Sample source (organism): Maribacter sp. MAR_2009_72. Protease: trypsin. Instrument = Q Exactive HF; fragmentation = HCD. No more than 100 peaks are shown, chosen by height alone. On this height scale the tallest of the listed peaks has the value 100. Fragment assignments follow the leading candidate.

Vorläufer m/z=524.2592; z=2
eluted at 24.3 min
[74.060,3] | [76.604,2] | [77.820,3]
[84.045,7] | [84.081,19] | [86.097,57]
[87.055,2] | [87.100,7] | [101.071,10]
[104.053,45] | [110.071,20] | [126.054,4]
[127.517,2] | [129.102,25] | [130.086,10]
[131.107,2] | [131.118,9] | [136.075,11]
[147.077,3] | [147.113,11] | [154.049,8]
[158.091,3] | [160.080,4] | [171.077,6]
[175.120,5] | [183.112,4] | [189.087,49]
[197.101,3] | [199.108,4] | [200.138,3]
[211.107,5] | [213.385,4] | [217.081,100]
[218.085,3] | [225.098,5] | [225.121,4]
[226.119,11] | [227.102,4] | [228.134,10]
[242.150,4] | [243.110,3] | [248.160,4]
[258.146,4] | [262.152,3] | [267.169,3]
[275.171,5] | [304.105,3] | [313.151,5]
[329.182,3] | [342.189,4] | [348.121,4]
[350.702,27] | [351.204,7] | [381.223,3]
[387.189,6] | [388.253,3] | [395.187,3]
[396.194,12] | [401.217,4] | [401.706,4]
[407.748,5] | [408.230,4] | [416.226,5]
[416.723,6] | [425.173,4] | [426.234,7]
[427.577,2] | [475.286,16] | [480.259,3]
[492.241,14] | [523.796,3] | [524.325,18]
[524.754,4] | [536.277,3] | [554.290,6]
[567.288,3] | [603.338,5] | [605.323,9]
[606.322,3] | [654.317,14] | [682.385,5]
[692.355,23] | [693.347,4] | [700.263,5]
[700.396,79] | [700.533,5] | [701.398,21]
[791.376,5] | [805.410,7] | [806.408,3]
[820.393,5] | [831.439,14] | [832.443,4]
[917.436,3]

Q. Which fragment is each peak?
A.
147.113,y(1)
275.171,y(2)
388.253,y(3)
475.286,y(4)
700.396,y(6)
350.702,y(6)(2+)
831.439,y(7)
416.226,y(7)(2+)
217.081,b(2)
348.121,b(3)
129.102,y(1)-18
130.086,y(1)-17
258.146,y(2)-17
682.385,y(6)-18
342.189,y(6)-17(2+)
189.087,a(2)
226.119,internal PQ
242.150,internal LQ
313.151,internal PQS
329.182,internal QSL
426.234,internal PQSL
554.290,internal PQSLQ
84.045,imm(E-18)
84.081,imm(K-17)
86.097,imm(L/I)
101.071,imm(Q)
104.053,imm(M)
87.100,imm(L/I) iso1
218.085,b(2) iso1
351.204,y(6)(2+) iso1
701.398,y(6) iso1
832.443,y(7) iso1

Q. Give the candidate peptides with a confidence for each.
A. SEMPQSLQK, probability 99%

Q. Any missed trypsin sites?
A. No missed sites.

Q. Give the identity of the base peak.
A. m/z 217.081 is labelled b(2), which refers to the first 2 residues (SE), charge 1+.

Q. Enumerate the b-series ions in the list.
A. b2 and b3.